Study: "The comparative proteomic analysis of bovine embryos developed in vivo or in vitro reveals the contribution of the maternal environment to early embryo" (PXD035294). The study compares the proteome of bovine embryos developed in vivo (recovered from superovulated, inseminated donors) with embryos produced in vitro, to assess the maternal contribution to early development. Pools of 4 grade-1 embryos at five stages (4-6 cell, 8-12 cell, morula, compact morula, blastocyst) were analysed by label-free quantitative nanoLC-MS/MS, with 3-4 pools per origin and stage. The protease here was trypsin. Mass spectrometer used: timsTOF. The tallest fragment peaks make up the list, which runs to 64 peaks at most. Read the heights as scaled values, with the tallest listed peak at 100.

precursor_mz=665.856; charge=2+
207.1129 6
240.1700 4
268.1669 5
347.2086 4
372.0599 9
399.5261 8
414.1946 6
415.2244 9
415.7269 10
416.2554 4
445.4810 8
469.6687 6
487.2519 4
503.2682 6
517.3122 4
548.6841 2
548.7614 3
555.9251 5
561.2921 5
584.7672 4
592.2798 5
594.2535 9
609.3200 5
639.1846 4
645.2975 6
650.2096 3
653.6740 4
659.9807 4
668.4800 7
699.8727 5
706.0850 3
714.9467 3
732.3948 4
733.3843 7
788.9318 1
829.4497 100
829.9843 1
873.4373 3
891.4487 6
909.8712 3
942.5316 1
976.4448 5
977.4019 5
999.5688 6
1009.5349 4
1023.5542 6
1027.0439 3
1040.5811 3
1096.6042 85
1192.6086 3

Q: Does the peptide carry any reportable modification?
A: Negative.

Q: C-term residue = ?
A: Arginine, written R.

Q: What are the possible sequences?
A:
1) SFPGLPSQTQLR [very high, 99%]

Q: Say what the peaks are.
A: a2 (207.1129), int PSQT (414.1946), y7²⁺ (415.2244), y7²⁺+i (415.7269), y3 (416.2554), y4 (517.3122), y6 (732.3948), y7 (829.4497), y8 (942.5316), y9 (999.5688), y10 (1096.6042)

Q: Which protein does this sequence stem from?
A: NLR family pyrin domain containing 14 (NLRP14, A0A3Q1LRH3), residues 415 to 426.

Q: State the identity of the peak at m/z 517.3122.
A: The annotation at m/z 517.3122 is y4, which stands for the last 4 residues (TQLR), charge 1+.